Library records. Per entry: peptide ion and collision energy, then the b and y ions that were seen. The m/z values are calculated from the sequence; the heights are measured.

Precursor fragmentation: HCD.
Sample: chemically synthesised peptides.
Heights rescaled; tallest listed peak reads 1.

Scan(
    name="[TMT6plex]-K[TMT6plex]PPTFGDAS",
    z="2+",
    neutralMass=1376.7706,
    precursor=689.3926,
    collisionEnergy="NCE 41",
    mz=[106.050, 177.087, 349.135, 441.794, 496.204, 515.328, 543.839, 587.428, 597.251, 601.353, 636.871, 684.481, 694.304, 791.357, 882.581, 1201.698],
    i=[0.05, 0.06, 0.01, 0.29, 0.04, 0.10, 0.12, 1.00, 0.06, 0.79, 0.03, 0.03, 0.12, 0.68, 0.04, 0.01],
    ann=["y1", "y2", "y4", "b4^2", "y5", "b5^2", "b6^2", "b1", "y6", "b7^2", "b8^2", "b2", "y7", "y8", "b4", "b7"]
)

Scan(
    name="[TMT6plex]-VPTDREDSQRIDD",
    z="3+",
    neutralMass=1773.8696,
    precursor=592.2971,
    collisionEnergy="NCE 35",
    mz=[134.045, 249.072, 329.239, 362.156, 399.737, 464.258, 518.257, 521.772, 527.339, 565.288, 567.263, 624.776, 629.317, 642.366, 646.315, 707.368, 723.826, 733.348, 848.374, 977.417],
    i=[0.09, 0.19, 0.84, 0.01, 0.22, 0.06, 0.06, 1.00, 0.16, 0.17, 0.74, 0.03, 0.22, 0.43, 0.04, 0.03, 0.55, 0.59, 0.13, 0.12],
    ann=["y1", "y2", "b1", "y3", "b5^2", "b6^2", "y4", "b7^2", "b3", "b8^2", "y9^2", "y10^2", "b9^2", "b4", "y5", "b10^2", "y12^2", "y6", "y7", "y8"]
)

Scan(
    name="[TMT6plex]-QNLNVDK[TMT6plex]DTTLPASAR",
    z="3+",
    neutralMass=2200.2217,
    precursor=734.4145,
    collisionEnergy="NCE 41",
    mz=[175.119, 246.156, 333.188, 358.229, 472.272, 501.278, 585.356, 614.362, 635.880, 644.875, 693.393, 699.399, 702.388, 715.410, 743.917, 751.922, 794.441, 798.467, 808.944, 816.457, 850.983, 865.486, 913.494, 922.507, 931.484, 1403.769],
    i=[0.82, 0.05, 0.07, 0.49, 0.56, 0.61, 0.28, 0.24, 0.06, 0.80, 0.54, 0.50, 0.14, 0.15, 0.19, 0.06, 0.46, 0.28, 0.13, 1.00, 0.25, 0.05, 0.53, 0.12, 0.20, 0.05],
    ann=["y1", "y2", "y3", "b1", "b2", "y5", "b3", "y6", "b7^2", "y10^2", "b8^2", "b4", "y11^2", "y7", "b9^2", "y12^2", "b10^2", "b5", "y13^2", "y8", "b11^2", "y14^2", "b6", "y15^2", "y9", "y11"]
)